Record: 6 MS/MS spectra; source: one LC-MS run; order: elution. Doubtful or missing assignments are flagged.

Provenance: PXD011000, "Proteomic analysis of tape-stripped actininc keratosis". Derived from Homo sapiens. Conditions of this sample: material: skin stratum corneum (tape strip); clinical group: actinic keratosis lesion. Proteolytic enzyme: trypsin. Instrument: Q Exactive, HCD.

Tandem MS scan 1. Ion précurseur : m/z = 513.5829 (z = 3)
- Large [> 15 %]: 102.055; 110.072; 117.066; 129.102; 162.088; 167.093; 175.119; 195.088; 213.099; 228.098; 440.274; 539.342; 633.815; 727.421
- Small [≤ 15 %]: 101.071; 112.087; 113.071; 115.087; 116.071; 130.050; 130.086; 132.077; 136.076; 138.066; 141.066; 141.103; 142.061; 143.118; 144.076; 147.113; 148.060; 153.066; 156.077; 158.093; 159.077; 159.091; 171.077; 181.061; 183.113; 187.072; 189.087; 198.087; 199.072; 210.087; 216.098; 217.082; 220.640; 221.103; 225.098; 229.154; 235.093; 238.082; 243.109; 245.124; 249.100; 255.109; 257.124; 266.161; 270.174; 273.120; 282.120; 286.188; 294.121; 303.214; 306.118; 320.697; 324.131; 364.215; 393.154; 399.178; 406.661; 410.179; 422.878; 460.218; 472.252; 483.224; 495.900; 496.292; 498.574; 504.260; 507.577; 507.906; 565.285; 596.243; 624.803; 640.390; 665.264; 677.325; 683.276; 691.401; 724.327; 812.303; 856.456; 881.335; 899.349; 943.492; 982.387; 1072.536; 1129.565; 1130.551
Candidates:
* [Carbamidomethyl]-SQHGESESTVHKR	0.65
Peak identities:
- immonium Q, 101.071
- immonium E, 102.055
- immonium H, 110.072
- immonium R-NH3, 112.087
- a1, 117.066
- y1-NH3, 158.093
- internal-GE-CO, 159.077
- internal-HG-CO, 167.093
- internal-ST-H2O, 171.077
- y1, 175.119
- internal-GE, 187.072
- internal-ST, 189.087
- internal-HG, 195.088
- internal-ES-H2O, 199.072
- internal-ES, 217.082
- y3²⁺, 220.640
- b4-H2O²⁺, 225.098
- a2, 245.124
- b2-H2O, 255.109
- internal-HK, 266.161
- y4²⁺, 270.174
- b2, 273.120
- y2-NH3, 286.188
- y2, 303.214
- internal-HGE-H2O, 306.118
- y5²⁺, 320.697
- internal-HGE, 324.131
- y6²⁺, 364.215
- b3-NH3, 393.154
- b7²⁺, 406.661
- b3, 410.179
- y11³⁺, 422.878
- y3, 440.274
- y8²⁺, 472.252
- p-H2O³⁺, 507.577
- p-NH3³⁺, 507.906
- y4, 539.342
- y10²⁺, 565.285
- b5, 596.243
- y11-H2O²⁺, 624.803
- y11²⁺, 633.815
- y5, 640.390
- b6-H2O, 665.264
- b6, 683.276
- y6, 727.421
- y7, 856.456
- b8-H2O, 881.335
- b8, 899.349
- y8, 943.492
- b9-H2O, 982.387
- y9, 1072.536
- y10, 1129.565

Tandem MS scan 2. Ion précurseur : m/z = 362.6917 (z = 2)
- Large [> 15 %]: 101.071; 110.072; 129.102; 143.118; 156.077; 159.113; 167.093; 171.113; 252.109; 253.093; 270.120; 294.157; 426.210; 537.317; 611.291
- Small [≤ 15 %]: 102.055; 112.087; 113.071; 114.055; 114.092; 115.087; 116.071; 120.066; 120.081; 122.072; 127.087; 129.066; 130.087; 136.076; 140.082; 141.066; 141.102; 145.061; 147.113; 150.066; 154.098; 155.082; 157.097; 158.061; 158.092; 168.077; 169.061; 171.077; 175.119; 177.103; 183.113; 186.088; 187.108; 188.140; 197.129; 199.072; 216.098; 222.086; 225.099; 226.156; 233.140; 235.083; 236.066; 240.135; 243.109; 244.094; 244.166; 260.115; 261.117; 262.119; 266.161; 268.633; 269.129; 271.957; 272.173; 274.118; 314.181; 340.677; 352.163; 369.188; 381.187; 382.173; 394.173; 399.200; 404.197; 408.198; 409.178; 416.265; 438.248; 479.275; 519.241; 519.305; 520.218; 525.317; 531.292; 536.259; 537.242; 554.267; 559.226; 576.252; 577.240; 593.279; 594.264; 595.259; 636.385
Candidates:
* LGQGVNH	0.99
Modified residues: none; Bond coverage: 6 of 6
Peak identities:
- immonium Q, 101.071
- immonium H, 110.072
- a2, 143.118
- y1, 156.077
- b2, 171.113
- internal-GQG, 243.109
- y2-H2O, 252.109
- y2-NH3, 253.093
- y2, 270.120
- y3-NH3, 352.163
- y3, 369.188
- internal-QGVN, 399.200
- y4-H2O, 408.198
- y4, 426.210
- y5-NH3, 537.242
- y5, 554.267
- y6-NH3, 594.264
- y6, 611.291

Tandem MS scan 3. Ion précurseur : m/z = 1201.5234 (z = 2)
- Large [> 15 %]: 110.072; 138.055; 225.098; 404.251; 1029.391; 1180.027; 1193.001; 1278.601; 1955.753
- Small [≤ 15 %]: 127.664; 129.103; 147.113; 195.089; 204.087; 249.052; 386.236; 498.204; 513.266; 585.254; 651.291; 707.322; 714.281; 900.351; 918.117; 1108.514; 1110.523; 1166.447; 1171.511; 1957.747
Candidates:
* HSSWSEGEEHGYSSGHSRGTVK as its M+1 isotope	0.90
Modified residues: none; Bond coverage: 8 of 21
Peak identities:
- immonium H, 110.072
- y1-H2O, 129.103
- y1, 147.113
- internal-HG, 195.089
- b2, 225.098
- y4-H2O, 386.236
- y4, 404.251
- b4, 498.204
- b6, 714.281
- b8, 900.351
- b9, 1029.391
- b10, 1166.447

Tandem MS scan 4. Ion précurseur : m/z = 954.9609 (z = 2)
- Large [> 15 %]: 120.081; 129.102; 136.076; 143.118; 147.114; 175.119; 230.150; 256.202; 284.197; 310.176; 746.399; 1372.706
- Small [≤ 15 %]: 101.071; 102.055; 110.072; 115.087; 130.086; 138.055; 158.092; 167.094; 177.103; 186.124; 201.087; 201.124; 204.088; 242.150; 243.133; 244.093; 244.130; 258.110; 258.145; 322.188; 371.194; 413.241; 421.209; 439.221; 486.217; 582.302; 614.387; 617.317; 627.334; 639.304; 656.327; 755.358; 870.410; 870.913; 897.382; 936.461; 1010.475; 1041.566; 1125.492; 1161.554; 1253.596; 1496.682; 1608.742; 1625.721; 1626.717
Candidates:
* [Carbamidomethyl]-ILENEKDLEEAEEYK	0.75
Peak identities:
- immonium E, 102.055
- y1-H2O, 129.102
- y1-NH3, 130.086
- immonium Y, 136.076
- a1, 143.118
- y1, 147.114
- internal-EA, 201.087
- internal-EK-CO, 230.150
- internal-LE, 243.133
- internal-EN, 244.093
- internal-KD, 244.130
- a2, 256.202
- internal-EK, 258.145
- b2, 284.197
- y2, 310.176
- b3, 413.241
- y3-H2O, 421.209
- y3, 439.221
- y5, 639.304
- b5, 656.327
- y7, 897.382
- y8, 1010.475
- y9, 1125.492
- y10, 1253.596
- y12, 1496.682
- y13, 1625.721
- y13 M+1, 1626.717

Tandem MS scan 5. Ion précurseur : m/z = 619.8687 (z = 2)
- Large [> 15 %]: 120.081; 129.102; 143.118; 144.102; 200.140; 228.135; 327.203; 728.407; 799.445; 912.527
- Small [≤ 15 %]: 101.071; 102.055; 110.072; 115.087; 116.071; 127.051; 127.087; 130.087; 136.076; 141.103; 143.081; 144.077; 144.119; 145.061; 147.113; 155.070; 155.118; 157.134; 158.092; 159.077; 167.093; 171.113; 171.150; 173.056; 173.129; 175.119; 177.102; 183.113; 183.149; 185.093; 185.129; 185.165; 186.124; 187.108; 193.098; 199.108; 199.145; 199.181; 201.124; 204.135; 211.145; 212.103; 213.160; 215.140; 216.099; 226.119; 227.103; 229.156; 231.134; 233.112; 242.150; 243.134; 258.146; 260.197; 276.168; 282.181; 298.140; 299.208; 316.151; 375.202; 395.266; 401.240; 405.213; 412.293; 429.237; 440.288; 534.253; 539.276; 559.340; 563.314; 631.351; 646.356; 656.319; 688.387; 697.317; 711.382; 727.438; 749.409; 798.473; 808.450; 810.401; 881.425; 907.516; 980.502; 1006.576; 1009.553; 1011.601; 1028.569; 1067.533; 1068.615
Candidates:
* [Carbamidomethyl]-LGVLAPSQLQR	0.90
Modified residues: carbamidomethylation on the N-terminus; Bond coverage: 7 of 10
Peak identities:
- immonium Q, 101.071
- a1, 143.118
- a1 M+1, 144.119
- internal-LA-CO, 157.134
- y1-NH3, 158.092
- b1, 171.113
- y1, 175.119
- internal-PS, 185.093
- internal-LA, 185.129
- internal-VL-CO, 185.165
- a2, 200.140
- internal-VL, 213.160
- internal-SQ, 216.099
- b2, 228.135
- internal-QL, 242.150
- internal-LAP, 282.181
- a3, 299.208
- b3, 327.203
- a4, 412.293
- b4, 440.288
- y5, 631.351
- y6-NH3, 711.382
- y6, 728.407
- y7, 799.445
- y8, 912.527
- y9, 1011.601
- y10, 1068.615

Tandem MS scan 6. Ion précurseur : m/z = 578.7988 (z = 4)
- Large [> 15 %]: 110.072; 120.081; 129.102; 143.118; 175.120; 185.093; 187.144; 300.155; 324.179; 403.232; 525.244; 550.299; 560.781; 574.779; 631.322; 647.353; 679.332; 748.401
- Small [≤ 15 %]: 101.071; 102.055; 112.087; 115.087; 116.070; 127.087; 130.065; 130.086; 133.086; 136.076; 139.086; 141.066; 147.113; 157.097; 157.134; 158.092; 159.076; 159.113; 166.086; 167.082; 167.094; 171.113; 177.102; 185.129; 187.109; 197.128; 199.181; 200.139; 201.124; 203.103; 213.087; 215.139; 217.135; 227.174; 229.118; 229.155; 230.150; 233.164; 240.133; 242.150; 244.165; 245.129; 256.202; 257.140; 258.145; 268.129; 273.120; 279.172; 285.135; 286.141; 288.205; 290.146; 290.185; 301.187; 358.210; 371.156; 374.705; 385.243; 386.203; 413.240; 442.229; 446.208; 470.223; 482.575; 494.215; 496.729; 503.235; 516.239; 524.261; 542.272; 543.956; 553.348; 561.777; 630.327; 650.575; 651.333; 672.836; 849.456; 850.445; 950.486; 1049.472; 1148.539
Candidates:
* [Carbamidomethyl]-HFSIHPDTGVITTTTPFLDR	0.55
Peak identities:
- immonium H, 110.072
- immonium R-NH3, 112.087
- immonium F, 120.081
- internal-GV-CO, 129.102
- internal-TG-H2O, 141.066
- internal-GV, 157.097
- y1-NH3, 158.092
- internal-TG, 159.076
- a1, 167.094
- y1, 175.120
- internal-PD-CO, 185.093
- internal-IT-CO, 187.144
- internal-IT-H2O, 197.128
- internal-SI, 201.124
- internal-TT, 203.103
- internal-PD, 213.087
- internal-IT, 215.139
- internal-PF-CO, 217.135
- internal-LD, 229.118
- internal-TGV-H2O, 240.133
- internal-PF, 245.129
- internal-TGV, 258.145
- y2-NH3, 273.120
- y2, 290.146
- internal-TTP, 300.155
- y5²⁺, 324.179
- internal-PFL, 358.210
- internal-PDTG, 371.156
- y6²⁺, 374.705
- y3-NH3, 386.203
- y3, 403.232
- b7²⁺, 446.208
- internal-PDTGV, 470.223
- b8²⁺, 496.729
- b9-H2O²⁺, 516.239
- b4-H2O, 524.261
- b9²⁺, 525.244
- b4, 542.272
- y4, 550.299
- b10²⁺, 574.779
- y5-NH3, 630.327
- b11²⁺, 631.322
- y5, 647.353
- a5, 651.333
- b12-H2O²⁺, 672.836
- b5, 679.332
- y6, 748.401
- y7, 849.456
- y8, 950.486
- b9, 1049.472
- b10, 1148.539